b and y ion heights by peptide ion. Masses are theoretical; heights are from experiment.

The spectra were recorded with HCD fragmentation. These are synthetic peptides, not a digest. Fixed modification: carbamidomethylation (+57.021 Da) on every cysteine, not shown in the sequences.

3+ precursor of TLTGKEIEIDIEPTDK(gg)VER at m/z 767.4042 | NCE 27
* 175.119 | 3 "y1"
* 215.139 | 12 "b2"
* 304.162 | 3 "y2"
* 316.187 | 2 "b3"
* 403.230 | 2 "y3"
* 436.740 | 2 "b8 2+"
* 479.751 | 65 "y7 2+"
* 501.303 | 2 "b5"
* 544.273 | 3 "y8 2+"
* 550.795 | 17 "b10 2+"
* 600.815 | 2 "y9 2+"
* 607.337 | 2 "b11 2+"
* 630.346 | 4 "b6"
* 645.368 | 5 "y4"
* 671.859 | 2 "b12 2+"
* 714.870 | 1 "y11 2+"
* 743.430 | 6 "b7"
* 760.395 | 6 "y5"
* 861.442 | 9 "y6"
* 872.472 | 13 "b8"
* 958.495 | 100 "y7"
* 985.556 | 8 "b9"
* 993.013 | 2 "y16 2+"
* 1043.537 | 9 "y17 2+"
* 1087.538 | 22 "y8"
* 1100.583 | 42 "b10"
* 1200.622 | 4 "y9"
* 1213.667 | 6 "b11"
* 1315.649 | 5 "y10"
* 1342.710 | 7 "b12"

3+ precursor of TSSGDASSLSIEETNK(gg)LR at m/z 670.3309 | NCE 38
* 175.119 | 32 "y1"
* 189.087 | 26 "b2"
* 288.203 | 20 "y2"
* 448.167 | 4 "b5"
* 519.205 | 4 "b6"
* 530.341 | 18 "y3"
* 606.237 | 3 "b7"
* 644.384 | 34 "y4"
* 745.432 | 65 "y5"
* 874.474 | 62 "y6"
* 1003.517 | 100 "y7"
* 1116.601 | 34 "y8"
* 1203.633 | 69 "y9"
* 1316.717 | 14 "y10"
* 1403.749 | 10 "y11"
* 1490.781 | 3 "y12"

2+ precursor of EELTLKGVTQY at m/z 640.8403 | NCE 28
* 182.081 | 79 "y1"
* 259.092 | 100 "b2"
* 310.140 | 29 "y2"
* 372.177 | 19 "b3"
* 411.187 | 28 "y3"
* 473.224 | 14 "b4"
* 486.274 | 3 "b9 2+"
* 567.277 | 6 "y5"
* 586.308 | 10 "b5"
* 695.372 | 49 "y6"
* 714.403 | 4 "b6"
* 771.425 | 12 "b7"
* 808.456 | 48 "y7"
* 870.493 | 41 "b8"
* 909.504 | 80 "y8"
* 971.541 | 30 "b9"
* 1022.588 | 63 "y9"
* 1099.599 | 17 "b10"
* 1151.631 | 2 "y10"

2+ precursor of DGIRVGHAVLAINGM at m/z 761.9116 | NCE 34
* 150.058 | 5 "y1"
* 207.080 | 5 "y2"
* 286.140 | 2 "b3"
* 321.123 | 10 "y3"
* 368.198 | 32 "b7 2+"
* 403.717 | 92 "b8 2+"
* 434.207 | 1 "y4"
* 442.241 | 3 "b4"
* 453.251 | 100 "b9 2+"
* 509.793 | 76 "b10 2+"
* 541.309 | 1 "b5"
* 545.312 | 54 "b11 2+"
* 598.331 | 2 "b6"
* 601.854 | 3 "b12 2+"
* 658.875 | 3 "b13 2+"
* 687.386 | 3 "b14 2+"
* 735.390 | 8 "b7"
* 806.427 | 10 "b8"
* 905.495 | 14 "b9"
* 982.514 | 1 "y10"
* 1018.579 | 9 "b10"
* 1089.616 | 12 "b11"
* 1202.700 | 5 "b12"

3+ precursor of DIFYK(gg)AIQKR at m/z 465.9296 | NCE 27
* 175.119 | 2 "y1"
* 229.118 | 8 "b2"
* 303.214 | 2 "y2"
* 429.269 | 13 "y6 2+"
* 431.272 | 4 "y3"
* 510.801 | 27 "y7 2+"
* 544.357 | 4 "y4"
* 584.335 | 100 "y8 2+"
* 615.394 | 12 "y5"
* 640.877 | 3 "y9 2+"
* 857.532 | 6 "y6"

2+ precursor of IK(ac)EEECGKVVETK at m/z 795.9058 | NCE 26
* 147.113 | 11 "y1"
* 248.160 | 59 "y2"
* 284.197 | 74 "b2"
* 377.203 | 26 "y3"
* 413.239 | 29 "b3"
* 476.271 | 18 "y4"
* 542.282 | 16 "b4"
* 558.274 | 5 "b9 2+"
* 575.340 | 15 "y5"
* 654.311 | 28 "y11 2+"
* 671.325 | 6 "b5"
* 672.329 | 5 "b11 2+"
* 739.364 | 86 "y12 2+"
* 760.456 | 17 "y7"
* 920.487 | 26 "y8"
* 1016.472 | 5 "b8"
* 1049.530 | 23 "y9"
* 1115.540 | 23 "b9"
* 1178.572 | 44 "y10"
* 1214.609 | 28 "b10"
* 1307.615 | 100 "y11"
* 1343.651 | 42 "b11"

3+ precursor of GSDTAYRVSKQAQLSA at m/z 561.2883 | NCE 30
* 145.061 | 46 "b2"
* 177.087 | 100 "y2"
* 260.088 | 10 "b3"
* 290.171 | 9 "y3"
* 361.135 | 21 "b4"
* 373.214 | 3 "y7 2+"
* 376.172 | 4 "b7 2+"
* 432.173 | 10 "b5"
* 489.267 | 5 "y5"
* 597.299 | 13 "b11 2+"
* 625.846 | 37 "y11 2+"
* 632.818 | 6 "b12 2+"
* 661.365 | 55 "y12 2+"
* 696.847 | 22 "b13 2+"
* 711.889 | 58 "y13 2+"
* 751.337 | 6 "b7"
* 753.389 | 21 "b14 2+"
* 769.402 | 97 "y14 2+"
* 796.905 | 4 "b15 2+"
* 832.452 | 5 "y8"
* 850.405 | 9 "b8"
* 937.437 | 15 "b9"

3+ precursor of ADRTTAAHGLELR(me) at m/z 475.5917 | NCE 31
* 189.135 | 9 "y1"
* 302.219 | 23 "y2"
* 343.172 | 2 "b3"
* 369.716 | 41 "y6 2+"
* 405.235 | 4 "y7 2+"
* 412.704 | 18 "b8 2+"
* 431.261 | 11 "y3"
* 440.754 | 1 "y8 2+"
* 441.215 | 24 "b9 2+"
* 491.277 | 1 "y9 2+"
* 497.757 | 4 "b10 2+"
* 541.801 | 3 "y10 2+"
* 544.345 | 16 "y4"
* 545.268 | 3 "b5"
* 562.278 | 11 "b11 2+"
* 601.367 | 100 "y5"
* 616.305 | 19 "b6"
* 687.342 | 87 "b7"
* 738.426 | 10 "y6"
* 809.463 | 2 "y7"
* 824.401 | 1 "b8"

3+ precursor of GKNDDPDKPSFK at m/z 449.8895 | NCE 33
* 147.113 | 36 "y1"
* 186.124 | 38 "b2"
* 239.637 | 12 "y4 2+"
* 294.181 | 22 "y2"
* 300.167 | 9 "b3"
* 303.684 | 4 "y5 2+"
* 381.213 | 15 "y3"
* 409.724 | 100 "y7 2+"
* 415.194 | 15 "b4"
* 467.237 | 11 "y8 2+"
* 478.266 | 98 "y4"
* 524.751 | 7 "y9 2+"
* 530.221 | 51 "b5"
* 581.772 | 21 "y10 2+"
* 606.361 | 30 "y5"
* 627.273 | 2 "b6"
* 721.388 | 28 "y6"
* 742.300 | 10 "b7"
* 818.441 | 30 "y7"
* 870.395 | 4 "b8"
* 933.468 | 6 "y8"
* 1048.495 | 2 "y9"

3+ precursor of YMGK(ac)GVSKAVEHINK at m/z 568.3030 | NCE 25
* 147.113 | 2 "y1"
* 261.156 | 3 "y2"
* 295.111 | 7 "b2"
* 482.750 | 2 "b9 2+"
* 511.299 | 2 "y4"
* 513.291 | 1 "y9 2+"
* 522.238 | 2 "b4"
* 591.336 | 11 "y11 2+"
* 640.341 | 3 "y5"
* 665.335 | 1 "b12 2+"
* 676.388 | 3 "y12 2+"
* 704.899 | 100 "y13 2+"
* 721.877 | 2 "b13 2+"
* 739.410 | 2 "y6"
* 770.419 | 25 "y14 2+"
* 778.898 | 2 "b14 2+"
* 810.447 | 2 "y7"
* 1025.574 | 1 "y9"